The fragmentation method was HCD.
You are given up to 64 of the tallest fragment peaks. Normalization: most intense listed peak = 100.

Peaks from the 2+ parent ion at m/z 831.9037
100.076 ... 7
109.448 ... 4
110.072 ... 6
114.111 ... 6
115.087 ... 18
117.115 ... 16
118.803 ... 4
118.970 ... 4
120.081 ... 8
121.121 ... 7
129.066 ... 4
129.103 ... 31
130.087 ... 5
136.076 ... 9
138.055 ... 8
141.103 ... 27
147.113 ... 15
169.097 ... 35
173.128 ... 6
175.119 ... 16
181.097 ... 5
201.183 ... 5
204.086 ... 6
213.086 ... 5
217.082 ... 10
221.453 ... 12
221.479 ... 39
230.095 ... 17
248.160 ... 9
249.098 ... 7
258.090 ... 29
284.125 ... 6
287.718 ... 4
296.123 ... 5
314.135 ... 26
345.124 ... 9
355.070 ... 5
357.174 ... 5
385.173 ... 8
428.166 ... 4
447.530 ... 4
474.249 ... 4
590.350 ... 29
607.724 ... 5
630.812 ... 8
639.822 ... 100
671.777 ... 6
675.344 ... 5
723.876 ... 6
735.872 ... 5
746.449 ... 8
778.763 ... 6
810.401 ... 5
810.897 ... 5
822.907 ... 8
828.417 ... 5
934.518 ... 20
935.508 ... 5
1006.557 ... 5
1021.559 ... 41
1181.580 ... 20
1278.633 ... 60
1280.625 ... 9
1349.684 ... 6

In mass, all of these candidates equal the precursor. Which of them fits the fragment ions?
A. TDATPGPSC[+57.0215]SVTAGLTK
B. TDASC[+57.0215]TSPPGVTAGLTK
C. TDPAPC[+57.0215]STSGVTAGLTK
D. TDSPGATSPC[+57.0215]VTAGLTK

The peptide is TDPAPC[+57.0215]STSGVTAGLTK (C). Matched b and y ions per candidate: 5 for A, 6 for B, 15 for C and 5 for D.

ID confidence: very high, 99%
Peak annotations: int AG (129.066), y1-H2O (129.103), y1-NH3 (130.087), int PA-CO (141.103), y1 (147.113), int PA (169.097), int DP (213.086), b2 (217.082), int PC[+57.0215]-CO (230.095), y2 (248.160), int PC[+57.0215] (258.090), int DPA (284.125), b3-H2O (296.123), b3 (314.135), int PC[+57.0215]S (345.124), b4 (385.173), y6 (590.350), y13-H2O++ (630.812), y13++ (639.822), y14++ (675.344), y15++ (723.876), y8 (746.449), parent-H2O++ (822.907), y10 (934.518), y11 (1021.559), y12 (1181.580), y13 (1278.633), y14 (1349.684)